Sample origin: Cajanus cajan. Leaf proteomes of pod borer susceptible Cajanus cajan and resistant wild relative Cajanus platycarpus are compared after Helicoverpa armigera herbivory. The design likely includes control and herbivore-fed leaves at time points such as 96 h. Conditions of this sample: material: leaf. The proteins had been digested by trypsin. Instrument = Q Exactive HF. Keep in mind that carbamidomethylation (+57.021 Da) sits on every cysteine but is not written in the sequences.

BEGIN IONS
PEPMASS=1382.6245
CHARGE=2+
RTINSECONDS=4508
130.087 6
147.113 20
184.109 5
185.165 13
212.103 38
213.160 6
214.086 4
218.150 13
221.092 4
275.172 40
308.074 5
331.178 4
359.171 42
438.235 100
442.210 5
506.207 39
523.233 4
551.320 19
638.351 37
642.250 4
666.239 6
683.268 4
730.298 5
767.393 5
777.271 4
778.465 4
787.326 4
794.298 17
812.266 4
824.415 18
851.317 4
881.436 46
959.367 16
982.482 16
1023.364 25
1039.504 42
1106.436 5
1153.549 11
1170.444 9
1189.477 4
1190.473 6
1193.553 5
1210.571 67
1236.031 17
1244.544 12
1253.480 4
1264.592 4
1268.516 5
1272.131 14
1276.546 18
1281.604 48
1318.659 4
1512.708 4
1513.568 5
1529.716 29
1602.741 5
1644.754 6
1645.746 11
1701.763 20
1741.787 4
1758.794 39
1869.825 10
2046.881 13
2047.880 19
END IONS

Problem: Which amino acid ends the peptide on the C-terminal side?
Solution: K = lysine.

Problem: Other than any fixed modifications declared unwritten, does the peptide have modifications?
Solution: Yes, record oxidation on M6.

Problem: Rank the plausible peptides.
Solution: VIPNFM[+15.9949]CQGGDFTAGNGTGGESIYGAK
How sure: 99%
Not ruled out: none close

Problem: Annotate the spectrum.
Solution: y1-NH3 (130.087) | y1 (147.113) | int PN-CO (184.109) | a2 (185.165) | int PN (212.103) | b2 (213.160) | y2 (218.150) | int YG (221.092) | y3 (275.172) | int M[+15.9949]C (308.074) | int PNF (359.171) | y4 (438.235) | int PNFM[+15.9949] (506.207) | y5 (551.320) | y6 (638.351) | int PNFM[+15.9949]C (666.239) | y7 (767.393) | int PNFM[+15.9949]CQ (794.298) | y8 (824.415) | y9 (881.436) | y10 (982.482) | y11 (1039.504) | y12 (1153.549) | y13-NH3 (1193.553) | y13 (1210.571) | y25-CH4SO^2+ (1244.544) | y14-NH3 (1264.592) | y25^2+ (1276.546) | y14 (1281.604) | y16-NH3 (1512.708) | y16 (1529.716) | y17 (1644.754) | y17 isotope (1645.746) | y18 (1701.763) | y19 (1758.794) | y20-NH3 (1869.825) | y21 (2046.881) | y21 isotope (2047.880)

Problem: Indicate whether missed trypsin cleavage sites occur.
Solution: Zero missed sites.

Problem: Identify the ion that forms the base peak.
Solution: m/z 438.235, ion y4, the last 4 residues (YGAK), charge 1+.

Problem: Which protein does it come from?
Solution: Peptidyl-prolyl cis-trans isomerase (KK1_039023, A0A151RAJ7), residues 63 to 89.

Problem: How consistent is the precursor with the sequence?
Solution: The error is +2.7 ppm, given a calculated m/z of 1382.6207.